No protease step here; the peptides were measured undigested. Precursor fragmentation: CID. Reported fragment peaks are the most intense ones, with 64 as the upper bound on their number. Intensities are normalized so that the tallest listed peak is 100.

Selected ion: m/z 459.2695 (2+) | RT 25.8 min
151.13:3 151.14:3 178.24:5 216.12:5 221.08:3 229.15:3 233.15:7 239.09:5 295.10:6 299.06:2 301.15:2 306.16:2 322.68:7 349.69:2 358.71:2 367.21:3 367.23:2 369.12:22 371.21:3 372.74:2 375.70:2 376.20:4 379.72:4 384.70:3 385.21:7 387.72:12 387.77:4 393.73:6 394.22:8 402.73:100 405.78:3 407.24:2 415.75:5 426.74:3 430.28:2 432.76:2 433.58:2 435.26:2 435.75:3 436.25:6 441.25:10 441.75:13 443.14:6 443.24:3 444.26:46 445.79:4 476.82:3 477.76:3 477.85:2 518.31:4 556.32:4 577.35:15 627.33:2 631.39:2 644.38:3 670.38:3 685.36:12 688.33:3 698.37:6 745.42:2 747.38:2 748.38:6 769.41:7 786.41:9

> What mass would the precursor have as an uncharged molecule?
916.524 Da [(m/z − 1.00728) × 2].

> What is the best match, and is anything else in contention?
1) SPRFRAAL	0.99

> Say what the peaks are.
- 430.28: y4
- 577.35: y5
- 367.23: y6^2+
- 415.75: y7^2+
- 644.38: b5
- 322.68: b5^2+
- 393.73: b7^2+
- 358.71: y6-NH3^2+
- 407.24: y7-NH3^2+
- 627.33: b5-NH3
- 698.37: b6-NH3
- 349.69: b6-NH3^2+
- 769.41: b7-NH3
- 385.21: b7-NH3^2+